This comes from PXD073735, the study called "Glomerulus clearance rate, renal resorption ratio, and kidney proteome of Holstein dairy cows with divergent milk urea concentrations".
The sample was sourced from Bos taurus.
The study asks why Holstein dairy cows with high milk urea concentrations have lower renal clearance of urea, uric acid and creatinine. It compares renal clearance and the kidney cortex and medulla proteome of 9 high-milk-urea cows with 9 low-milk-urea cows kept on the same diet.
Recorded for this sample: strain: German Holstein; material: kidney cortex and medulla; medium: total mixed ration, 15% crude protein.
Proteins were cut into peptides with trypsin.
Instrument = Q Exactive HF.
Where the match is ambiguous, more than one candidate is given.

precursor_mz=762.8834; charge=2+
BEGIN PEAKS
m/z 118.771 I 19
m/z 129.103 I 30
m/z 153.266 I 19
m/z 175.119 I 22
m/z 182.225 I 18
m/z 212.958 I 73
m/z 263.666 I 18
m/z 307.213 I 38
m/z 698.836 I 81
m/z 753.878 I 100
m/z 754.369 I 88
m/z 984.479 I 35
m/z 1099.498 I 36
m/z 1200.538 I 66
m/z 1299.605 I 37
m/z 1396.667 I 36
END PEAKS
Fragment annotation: y1 +R at 175.12 | y8 at 984.48 | y9 +D at 1099.50 | y10 +T at 1200.54 | y11 +V at 1299.61 | y12 +P at 1396.67 | y12^2 at 698.84 | b3-H2O at 307.21 | p-H2O^2 at 753.88 | p-NH3^2 at 754.37
Candidate sequences:
  KPVTDAENC[Propionamide]HLAR [99%]
Calculated mass: 1523.7515 Da | Matched intensity: 75% | Cleavages seen: 6 of 12 | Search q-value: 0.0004 | From protein: Serotransferrin (TF, Q29443) | Protein positions: 595-607 | Taxon: Bos taurus | Neutral mass: 1523.752 Da | Order not shown by the fragments: A6-A12